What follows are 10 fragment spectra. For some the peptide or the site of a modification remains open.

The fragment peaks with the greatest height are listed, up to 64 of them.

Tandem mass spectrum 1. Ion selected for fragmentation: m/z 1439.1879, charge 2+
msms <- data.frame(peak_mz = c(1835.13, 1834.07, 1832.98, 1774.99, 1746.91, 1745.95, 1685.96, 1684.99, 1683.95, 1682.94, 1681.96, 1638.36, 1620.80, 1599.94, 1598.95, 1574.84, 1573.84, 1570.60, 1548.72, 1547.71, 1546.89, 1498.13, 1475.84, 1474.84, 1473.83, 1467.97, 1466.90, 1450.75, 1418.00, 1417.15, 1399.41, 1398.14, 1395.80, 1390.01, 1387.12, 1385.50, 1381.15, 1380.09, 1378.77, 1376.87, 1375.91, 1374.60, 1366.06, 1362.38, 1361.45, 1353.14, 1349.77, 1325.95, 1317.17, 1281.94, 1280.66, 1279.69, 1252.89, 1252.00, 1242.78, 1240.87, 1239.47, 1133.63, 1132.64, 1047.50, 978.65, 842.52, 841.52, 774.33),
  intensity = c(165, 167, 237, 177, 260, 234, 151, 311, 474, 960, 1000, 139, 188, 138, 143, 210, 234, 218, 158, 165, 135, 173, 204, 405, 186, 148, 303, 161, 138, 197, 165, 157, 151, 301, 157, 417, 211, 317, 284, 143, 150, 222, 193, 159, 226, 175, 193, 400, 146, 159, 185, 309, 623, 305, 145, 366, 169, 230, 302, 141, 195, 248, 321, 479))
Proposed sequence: GVAFPTC[+57.0215]VSAN[+0.9840]SIVGHFSPNSEDATALK
Estimated confidence: 50%
Close rivals: GVAFPTC[+57.0215]VSANSIVGHFSPN[+0.9840]SEDATALK (10%); other (40%)
Neutral mass: 2876.361 Da
Peaks accounted for (best match): 1132.64 is y11; 1279.69 is y12; 1473.83 is y14; 1252.00 is y24++; 1325.95 is y25++; 1361.45 is y26++; 1598.95 is b16; 1745.95 is b17; 1832.98 is b18; 1133.63 is y11 13C; 1280.66 is y12 13C; 1599.94 is b16 13C; 1746.91 is b17 13C; 1834.07 is b18 13C

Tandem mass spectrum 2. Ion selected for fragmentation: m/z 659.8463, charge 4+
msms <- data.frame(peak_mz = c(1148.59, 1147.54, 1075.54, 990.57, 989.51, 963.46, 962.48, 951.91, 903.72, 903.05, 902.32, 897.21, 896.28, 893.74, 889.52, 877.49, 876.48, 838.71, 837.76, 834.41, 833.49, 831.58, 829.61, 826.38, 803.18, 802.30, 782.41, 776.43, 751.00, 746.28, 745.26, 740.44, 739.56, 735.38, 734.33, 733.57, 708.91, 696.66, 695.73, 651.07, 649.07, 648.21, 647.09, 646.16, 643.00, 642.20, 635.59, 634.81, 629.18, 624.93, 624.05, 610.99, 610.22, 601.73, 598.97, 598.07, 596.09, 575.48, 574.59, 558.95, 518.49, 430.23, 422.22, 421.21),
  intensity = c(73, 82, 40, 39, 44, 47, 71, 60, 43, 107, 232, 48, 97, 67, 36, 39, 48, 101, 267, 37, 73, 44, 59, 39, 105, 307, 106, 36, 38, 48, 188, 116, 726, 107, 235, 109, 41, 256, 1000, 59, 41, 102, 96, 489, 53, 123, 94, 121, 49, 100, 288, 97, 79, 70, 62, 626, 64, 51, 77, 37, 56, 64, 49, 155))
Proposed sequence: SGFEPSEVEANVVAALAAAAEHIPKK with an M+1 precursor
Estimated confidence: 98%
Monoisotopic mass: 2634.3653 Da
Neutral mass: 2635.356 Da (M+1 peak)
Residues the ladder does not order: S1-F3, P5-E7, A15-K26
Peaks accounted for: 646.16 is y13++; 695.73 is y14++; 745.26 is y15++; 802.30 is y16++; 837.76 is y17++; 902.32 is y18++; 634.81 is y19+++; 739.56 is y22+++; 782.41 is y23+++; 421.21 is b4; 734.33 is b7; 833.49 is b8; 962.48 is b9; 1147.54 is b11; 708.91 is b14++; 876.48 is y8-NH3; 422.22 is b4 13C; 735.38 is b7 13C; 834.41 is b8 13C; 963.46 is b9 13C

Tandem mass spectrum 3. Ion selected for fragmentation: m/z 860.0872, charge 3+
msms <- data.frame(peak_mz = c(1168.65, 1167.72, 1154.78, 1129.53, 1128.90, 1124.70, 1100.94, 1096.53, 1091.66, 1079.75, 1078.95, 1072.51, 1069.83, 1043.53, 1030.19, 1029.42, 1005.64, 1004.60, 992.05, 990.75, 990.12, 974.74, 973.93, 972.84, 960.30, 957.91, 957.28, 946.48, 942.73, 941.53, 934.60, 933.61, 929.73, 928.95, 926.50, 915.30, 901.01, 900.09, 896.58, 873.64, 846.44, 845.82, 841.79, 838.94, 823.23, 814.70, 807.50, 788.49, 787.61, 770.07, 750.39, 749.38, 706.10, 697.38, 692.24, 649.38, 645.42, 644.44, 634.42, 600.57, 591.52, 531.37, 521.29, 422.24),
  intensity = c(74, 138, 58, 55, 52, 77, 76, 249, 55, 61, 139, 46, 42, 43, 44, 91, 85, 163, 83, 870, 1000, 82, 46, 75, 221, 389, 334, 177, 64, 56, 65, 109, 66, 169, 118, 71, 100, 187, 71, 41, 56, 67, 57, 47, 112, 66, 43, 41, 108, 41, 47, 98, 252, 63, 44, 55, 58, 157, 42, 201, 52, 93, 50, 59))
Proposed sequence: NGVVRVEDAENNLYAAIDLVC[+57.0215]DK with an M+1 precursor
Estimated confidence: 50%
Close rivals: N[+0.9840]GVVRVEDAENNLYAAIDLVC[+57.0215]DK (35%); other (15%)
A deamidated peptide is hard to tell from a heavier isotope of the unmodified one.
Neutral mass: 2577.240 Da (M+1 peak)
Peaks accounted for (best match): 422.24 is y3; 521.29 is y4; 634.42 is y5; 749.38 is y6; 933.61 is y8; 1004.60 is y9; 1167.72 is y10; 649.38 is b12++; 706.10 is b13++; 787.61 is b14++; 823.23 is b15++; 1029.42 is b19++; 1078.95 is b20++; 750.39 is y6 13C; 934.60 is y8 13C; 1005.64 is y9 13C; 1168.65 is y10 13C

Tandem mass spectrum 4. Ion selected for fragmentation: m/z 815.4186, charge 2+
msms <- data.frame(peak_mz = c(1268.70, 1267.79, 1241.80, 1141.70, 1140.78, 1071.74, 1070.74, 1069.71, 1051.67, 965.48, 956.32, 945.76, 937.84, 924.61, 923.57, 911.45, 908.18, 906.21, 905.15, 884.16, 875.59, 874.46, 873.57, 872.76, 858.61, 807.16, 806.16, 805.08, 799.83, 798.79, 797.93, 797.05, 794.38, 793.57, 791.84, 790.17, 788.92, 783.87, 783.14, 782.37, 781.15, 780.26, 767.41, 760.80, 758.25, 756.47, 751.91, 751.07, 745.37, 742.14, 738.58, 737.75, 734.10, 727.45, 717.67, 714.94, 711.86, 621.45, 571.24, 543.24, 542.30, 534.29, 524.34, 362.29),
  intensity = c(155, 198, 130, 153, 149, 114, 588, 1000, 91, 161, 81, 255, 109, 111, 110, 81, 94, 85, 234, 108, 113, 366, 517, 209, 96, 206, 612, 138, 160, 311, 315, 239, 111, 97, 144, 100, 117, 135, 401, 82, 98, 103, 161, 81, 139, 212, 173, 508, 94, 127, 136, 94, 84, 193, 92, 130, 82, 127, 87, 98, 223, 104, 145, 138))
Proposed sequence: GGSWTAPVPNKGDSKK with an M+1 precursor
Estimated confidence: 99%
Monoisotopic mass: 1627.8318 Da
Neutral mass: 1628.823 Da (M+1 peak)
Residues the ladder does not order: G1-W4, P7-V8, P9-K11, G12-D13, S14-K16
Peaks accounted for: 362.29 is y3; 534.29 is y5; 873.57 is y8; 1069.71 is y10; 1140.78 is y11; 1241.80 is y12; 621.45 is y12++; 756.47 is b8; 1267.79 is b13; 1051.67 is y10-H2O; 542.30 is b6-H2O; 806.16 is precursor-H2O++; 543.24 is b6-H2O 13C; 874.46 is y8 13C; 1070.74 is y10 13C; 1268.70 is b13 13C

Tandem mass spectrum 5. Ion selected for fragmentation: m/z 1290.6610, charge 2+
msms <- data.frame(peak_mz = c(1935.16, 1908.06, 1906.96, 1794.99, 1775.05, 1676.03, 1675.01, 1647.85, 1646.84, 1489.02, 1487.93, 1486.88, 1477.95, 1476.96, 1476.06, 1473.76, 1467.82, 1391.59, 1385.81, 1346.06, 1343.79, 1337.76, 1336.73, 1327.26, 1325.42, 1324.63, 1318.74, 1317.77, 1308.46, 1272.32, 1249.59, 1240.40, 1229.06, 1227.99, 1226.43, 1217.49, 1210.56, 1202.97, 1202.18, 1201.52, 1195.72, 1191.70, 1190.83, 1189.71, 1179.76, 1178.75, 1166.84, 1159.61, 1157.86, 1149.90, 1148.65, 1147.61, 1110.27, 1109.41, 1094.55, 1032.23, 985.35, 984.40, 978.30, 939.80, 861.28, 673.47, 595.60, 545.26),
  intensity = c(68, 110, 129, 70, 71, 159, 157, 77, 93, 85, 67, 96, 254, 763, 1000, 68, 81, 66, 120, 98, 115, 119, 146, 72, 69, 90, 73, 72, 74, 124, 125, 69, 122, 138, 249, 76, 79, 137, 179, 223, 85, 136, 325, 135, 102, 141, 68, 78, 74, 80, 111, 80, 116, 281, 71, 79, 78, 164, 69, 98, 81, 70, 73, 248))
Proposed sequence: KAYPWC[+57.0215]VTSTTTSYFLKPTVTK with an M+1 precursor
Estimated confidence: 99%
Monoisotopic mass: 2578.3141 Da
Neutral mass: 2579.307 Da (M+1 peak)
Residues the ladder does not order: P4-V7, T8-S9, T11-Y14, F15-L16, P18-K22
Peaks accounted for: 545.26 is y5; 673.47 is y6; 1385.81 is y12; 1486.88 is y13; 1675.01 is y15; 1109.41 is y19++; 1190.83 is y20++; 1226.43 is y21++; 1646.84 is b14; 1906.96 is b16; 1487.93 is y13 13C; 1647.85 is b14 13C; 1676.03 is y15 13C; 1908.06 is b16 13C

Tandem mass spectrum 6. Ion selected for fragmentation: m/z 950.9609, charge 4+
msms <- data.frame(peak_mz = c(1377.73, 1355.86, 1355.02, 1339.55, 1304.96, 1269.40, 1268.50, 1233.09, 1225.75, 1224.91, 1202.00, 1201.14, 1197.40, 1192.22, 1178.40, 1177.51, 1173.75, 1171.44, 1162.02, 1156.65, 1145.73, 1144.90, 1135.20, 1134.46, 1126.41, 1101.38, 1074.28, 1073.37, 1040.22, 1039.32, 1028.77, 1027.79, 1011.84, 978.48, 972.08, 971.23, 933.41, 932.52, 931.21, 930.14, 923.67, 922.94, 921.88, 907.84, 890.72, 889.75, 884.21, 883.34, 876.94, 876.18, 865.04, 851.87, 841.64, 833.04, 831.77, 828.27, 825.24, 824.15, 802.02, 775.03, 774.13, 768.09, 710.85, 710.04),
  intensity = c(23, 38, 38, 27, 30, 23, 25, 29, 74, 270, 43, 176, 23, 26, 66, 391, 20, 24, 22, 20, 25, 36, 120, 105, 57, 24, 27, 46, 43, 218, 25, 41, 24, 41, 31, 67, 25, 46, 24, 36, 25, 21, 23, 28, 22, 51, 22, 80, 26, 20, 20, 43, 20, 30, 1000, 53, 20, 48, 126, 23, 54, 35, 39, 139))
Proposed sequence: not identified
Neutral mass: 3799.814 Da

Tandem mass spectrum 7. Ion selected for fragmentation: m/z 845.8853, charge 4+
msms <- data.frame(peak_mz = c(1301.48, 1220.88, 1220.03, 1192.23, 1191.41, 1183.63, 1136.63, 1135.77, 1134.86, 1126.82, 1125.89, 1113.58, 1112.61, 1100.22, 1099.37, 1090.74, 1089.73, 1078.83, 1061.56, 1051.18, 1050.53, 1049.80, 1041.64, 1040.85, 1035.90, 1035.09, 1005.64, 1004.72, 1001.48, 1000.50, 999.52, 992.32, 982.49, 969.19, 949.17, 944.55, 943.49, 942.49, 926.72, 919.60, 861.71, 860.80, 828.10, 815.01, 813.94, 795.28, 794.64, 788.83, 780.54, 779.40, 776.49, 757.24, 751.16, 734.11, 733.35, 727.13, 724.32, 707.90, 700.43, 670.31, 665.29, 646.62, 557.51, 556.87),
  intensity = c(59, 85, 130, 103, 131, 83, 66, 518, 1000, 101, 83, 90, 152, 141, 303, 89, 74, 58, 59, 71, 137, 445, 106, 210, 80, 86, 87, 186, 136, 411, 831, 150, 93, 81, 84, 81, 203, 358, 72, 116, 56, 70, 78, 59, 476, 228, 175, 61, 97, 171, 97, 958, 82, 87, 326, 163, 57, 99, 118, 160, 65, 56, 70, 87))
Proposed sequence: IFPQQYAFNLFSHNSGMDVALGYNEEEMK with an M+1 precursor
Estimated confidence: 30%
Close rivals: IFPQQYAFN[+0.9840]LFSHNSGMDVALGYNEEEMK (30%); IFPQQYAFNLFSHN[+0.9840]SGMDVALGYNEEEMK (20%); IFPQQ[+0.9840]YAFNLFSHNSGMDVALGYNEEEMK (5%)
A deamidated peptide is hard to tell from a heavier isotope of the unmodified one.
Neutral mass: 3379.512 Da (M+1 peak)
Peaks accounted for (best match): 665.29 is y5; 779.40 is y6; 942.49 is y7; 999.52 is y8; 1112.61 is y9; 556.87 is y9++; 1183.63 is y10; 1089.73 is y28+++; 926.72 is b16++; 992.32 is b17++; 1049.80 is b18++; 1099.37 is b19++; 1134.86 is b20++; 1191.41 is b21++; 1220.03 is b22++; 1301.48 is b23++; 982.49 is y8-NH3; 828.10 is y15-H2O++; 1040.85 is y27+++ or b18-H2O++; 780.54 is y6 13C; 943.49 is y7 13C; 1000.50 is y8 13C; 1113.58 is y9 13C

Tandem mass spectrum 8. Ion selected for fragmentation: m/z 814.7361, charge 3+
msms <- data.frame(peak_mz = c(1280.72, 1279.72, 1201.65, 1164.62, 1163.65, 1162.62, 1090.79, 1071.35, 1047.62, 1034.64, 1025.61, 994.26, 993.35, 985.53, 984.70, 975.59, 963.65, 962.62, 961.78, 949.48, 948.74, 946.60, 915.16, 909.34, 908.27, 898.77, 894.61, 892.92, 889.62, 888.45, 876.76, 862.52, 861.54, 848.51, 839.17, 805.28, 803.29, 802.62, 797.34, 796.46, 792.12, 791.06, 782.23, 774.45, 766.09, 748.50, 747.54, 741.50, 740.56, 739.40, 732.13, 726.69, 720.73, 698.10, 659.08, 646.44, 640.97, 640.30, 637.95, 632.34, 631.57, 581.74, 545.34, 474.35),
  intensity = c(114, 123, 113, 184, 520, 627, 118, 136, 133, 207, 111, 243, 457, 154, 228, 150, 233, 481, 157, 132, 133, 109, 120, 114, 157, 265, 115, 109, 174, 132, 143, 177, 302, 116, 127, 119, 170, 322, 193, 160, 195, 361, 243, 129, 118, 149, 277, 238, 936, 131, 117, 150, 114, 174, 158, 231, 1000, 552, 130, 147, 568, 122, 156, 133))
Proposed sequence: AGGDGVGLRTYDPGYTNTTAVISR with an M+1 precursor
Estimated confidence: 80%
Close rivals: AGGDGVGLRTYDPGYTN[+0.9840]TTAVISR (20%)
A deamidated peptide is hard to tell from a heavier isotope of the unmodified one.
Neutral mass: 2441.186 Da (M+1 peak)
Peaks accounted for (best match): 474.35 is y4; 545.34 is y5; 646.44 is y6; 747.54 is y7; 861.54 is y8; 962.62 is y9; 1279.72 is y12; 640.30 is y12++; 698.10 is y13++; 908.27 is y16++; 993.35 is y18++; 1071.35 is y20++; 1047.62 is b11; 1162.62 is b12; 581.74 is b12++; 659.08 is b14++; 740.56 is b15++; 791.06 is b16++; 898.77 is b18++; 1090.79 is b22++; 631.57 is y12-H2O++; 889.62 is b18-H2O++; 748.50 is y7 13C; 862.52 is y8 13C; 963.65 is y9 13C; 1163.65 is b12 13C; 1280.72 is y12 13C

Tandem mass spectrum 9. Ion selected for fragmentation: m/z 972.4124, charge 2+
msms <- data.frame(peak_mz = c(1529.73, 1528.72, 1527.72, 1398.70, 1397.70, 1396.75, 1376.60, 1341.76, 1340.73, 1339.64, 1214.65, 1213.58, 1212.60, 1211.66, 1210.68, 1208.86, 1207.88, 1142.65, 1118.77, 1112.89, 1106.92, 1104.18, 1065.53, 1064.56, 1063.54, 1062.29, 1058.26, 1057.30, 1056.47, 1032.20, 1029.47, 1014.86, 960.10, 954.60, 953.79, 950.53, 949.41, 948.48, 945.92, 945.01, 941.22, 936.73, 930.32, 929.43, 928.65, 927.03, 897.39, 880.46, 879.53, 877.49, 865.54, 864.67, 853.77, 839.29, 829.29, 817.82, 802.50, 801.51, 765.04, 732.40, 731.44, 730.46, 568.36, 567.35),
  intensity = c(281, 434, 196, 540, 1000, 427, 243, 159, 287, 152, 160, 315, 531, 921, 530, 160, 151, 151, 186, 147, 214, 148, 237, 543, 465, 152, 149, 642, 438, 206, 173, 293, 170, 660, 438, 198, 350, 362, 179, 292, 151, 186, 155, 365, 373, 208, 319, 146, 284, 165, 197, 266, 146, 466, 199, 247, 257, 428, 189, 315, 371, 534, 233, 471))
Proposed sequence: VDAEMGEFDFAYGSFEK with an M+2 precursor
Estimated confidence: 99%
Monoisotopic mass: 1940.8138 Da
Neutral mass: 1942.810 Da (M+2 peak)
Residues the ladder does not order: V1-D2, A3-E4, G13-K17
Peaks accounted for: 567.35 is y5; 730.46 is y6; 801.51 is y7; 948.48 is y8; 1063.54 is y9; 1210.68 is y10; 1339.64 is y11; 1396.75 is y12; 1527.72 is y13; 864.67 is y15++; 879.53 is b8; 568.36 is y5 13C; 802.50 is y7 13C; 880.46 is b8 13C

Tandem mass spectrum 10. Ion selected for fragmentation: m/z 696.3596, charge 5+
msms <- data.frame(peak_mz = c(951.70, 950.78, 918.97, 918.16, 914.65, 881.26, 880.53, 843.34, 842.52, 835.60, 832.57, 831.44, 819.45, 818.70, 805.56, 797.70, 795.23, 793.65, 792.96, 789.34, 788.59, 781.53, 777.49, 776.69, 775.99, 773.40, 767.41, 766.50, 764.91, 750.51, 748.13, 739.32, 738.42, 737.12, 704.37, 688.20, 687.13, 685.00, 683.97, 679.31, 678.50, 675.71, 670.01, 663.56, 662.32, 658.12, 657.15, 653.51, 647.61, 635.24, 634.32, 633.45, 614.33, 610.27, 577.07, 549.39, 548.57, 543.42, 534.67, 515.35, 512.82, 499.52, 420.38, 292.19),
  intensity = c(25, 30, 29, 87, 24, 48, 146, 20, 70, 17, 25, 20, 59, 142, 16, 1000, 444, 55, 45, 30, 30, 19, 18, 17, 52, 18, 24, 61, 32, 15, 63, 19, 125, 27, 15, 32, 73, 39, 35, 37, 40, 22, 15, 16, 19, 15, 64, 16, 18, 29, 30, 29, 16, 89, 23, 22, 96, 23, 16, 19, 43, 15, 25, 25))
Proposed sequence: YKPTHVLNAAGLTGRPNVDWC[+57.0215]ETHKLETIR with an M+1 precursor
Estimated confidence: 85%
Close rivals: other (15%)
Monoisotopic mass: 3475.7783 Da
Neutral mass: 3476.762 Da (M+1 peak)
Residues the ladder does not order: Y1-K2, P3-V6, N8-A9, G11-L12, T13-R30
Peaks accounted for: 738.42 is y18+++; 795.23 is y20+++; 818.70 is y21+++; 880.53 is y23+++; 918.16 is y24+++; 292.19 is b2; 548.57 is b10++; 610.27 is b5-NH3

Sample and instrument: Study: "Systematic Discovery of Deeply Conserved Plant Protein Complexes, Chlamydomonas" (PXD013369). Origin (species): Chlamydomonas reinhardtii. Sample details: run type: fraction series; strain: UTEX 2337 (cell wall-less); material: whole cells; extract: nuclear extract (CelLytic PN kit); method: size exclusion fractionation (BioSep-SEC-s4000), Orbitrap Fusion; fraction: 34. Proteolysis was carried out with trypsin. MS2 resolution: low (0.5 m/z tolerance).